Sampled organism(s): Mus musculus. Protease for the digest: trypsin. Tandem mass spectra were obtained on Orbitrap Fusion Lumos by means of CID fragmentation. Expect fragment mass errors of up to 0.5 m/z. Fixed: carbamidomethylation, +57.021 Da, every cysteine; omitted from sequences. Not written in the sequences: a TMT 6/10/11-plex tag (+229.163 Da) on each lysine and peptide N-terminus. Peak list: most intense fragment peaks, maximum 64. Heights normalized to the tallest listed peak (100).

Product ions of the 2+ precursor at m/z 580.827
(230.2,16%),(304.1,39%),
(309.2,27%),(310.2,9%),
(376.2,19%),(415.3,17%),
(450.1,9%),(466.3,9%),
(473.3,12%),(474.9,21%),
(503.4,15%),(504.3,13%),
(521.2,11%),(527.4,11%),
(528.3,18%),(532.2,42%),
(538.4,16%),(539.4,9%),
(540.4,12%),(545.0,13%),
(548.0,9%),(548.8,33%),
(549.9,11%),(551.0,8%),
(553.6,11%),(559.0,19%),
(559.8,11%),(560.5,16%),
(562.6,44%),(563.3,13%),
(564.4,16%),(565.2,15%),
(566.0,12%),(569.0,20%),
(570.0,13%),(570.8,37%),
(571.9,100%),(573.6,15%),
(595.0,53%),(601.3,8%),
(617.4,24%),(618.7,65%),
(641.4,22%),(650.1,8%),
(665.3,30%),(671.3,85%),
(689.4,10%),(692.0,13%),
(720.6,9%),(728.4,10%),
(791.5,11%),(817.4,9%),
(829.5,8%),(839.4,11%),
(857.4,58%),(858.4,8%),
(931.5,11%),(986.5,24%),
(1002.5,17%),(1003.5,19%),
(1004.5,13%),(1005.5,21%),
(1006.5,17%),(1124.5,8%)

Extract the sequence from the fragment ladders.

The precursor ion (m/z 580.827, charge 2+) has a neutral mass of 1159.639 Da.

Series: b; read from: N-terminus; start: a proton (1.007):
b2 415.3: +414.3 = maybe A + N, or G + Q, after taking off the terminal +229.16; order not shown
b3 528.3: +113.0 = L/I
b4 641.4: +113.1 = L/I
b5 728.4: +87.0 = S
b6 857.4: +129.0 = E
b7 986.5: +129.1 = E
(MH+ - H2O) less the final b ion: 156.1 = R

Putting the steps together: [gap 414.3]LLSEER. This is not a full sequence. L = Leu or Ile.

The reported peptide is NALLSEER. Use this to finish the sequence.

[TMT6plex]-NA accounts for the 414.3 gap (calc. 414.243).
Peptide mass: 1159.640 Da (calculated).

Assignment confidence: very strong
Annotation: y(2) = 304.1, b(2) = 415.3, b(3) = 528.3, prec-H2O++ = 571.9, b(4) = 641.4, b(5) = 728.4, y(7) = 817.4, a(6) = 829.5, b(6)-H2O = 839.4, b(6) = 857.4, b(6) M+1 = 858.4, b(7) = 986.5